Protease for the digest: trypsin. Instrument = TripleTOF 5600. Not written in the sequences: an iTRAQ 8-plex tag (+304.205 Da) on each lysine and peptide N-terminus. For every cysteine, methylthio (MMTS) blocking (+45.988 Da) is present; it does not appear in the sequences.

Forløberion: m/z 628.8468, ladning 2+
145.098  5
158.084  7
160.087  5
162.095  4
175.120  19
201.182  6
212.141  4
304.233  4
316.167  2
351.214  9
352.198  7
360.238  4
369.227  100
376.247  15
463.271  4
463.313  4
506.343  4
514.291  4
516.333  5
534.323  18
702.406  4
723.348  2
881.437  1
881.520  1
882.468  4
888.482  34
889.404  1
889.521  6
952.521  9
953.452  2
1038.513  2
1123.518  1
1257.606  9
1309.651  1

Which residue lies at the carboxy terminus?
R (arginine).

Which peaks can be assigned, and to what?
175.120 (y1), 351.214 (y3-18), 352.198 (y3-17), 369.227 (y3), 376.247 (b1), 534.323 (b3), 702.406 (b5), 881.437 (y9), 888.482 (b7)

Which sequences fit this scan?
  ASAPAADPPR, probability 90%

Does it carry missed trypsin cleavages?
None were missed.

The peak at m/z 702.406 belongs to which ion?
m/z 702.406 is b5: the first 5 residues (ASAPA), charge 1+.

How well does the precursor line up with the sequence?
Theoretical m/z = 628.8487, thus error = -2.9 ppm.

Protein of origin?
PDZ and LIM domain protein 7 (PDLIM7, Q9NR12), residues 94 to 103.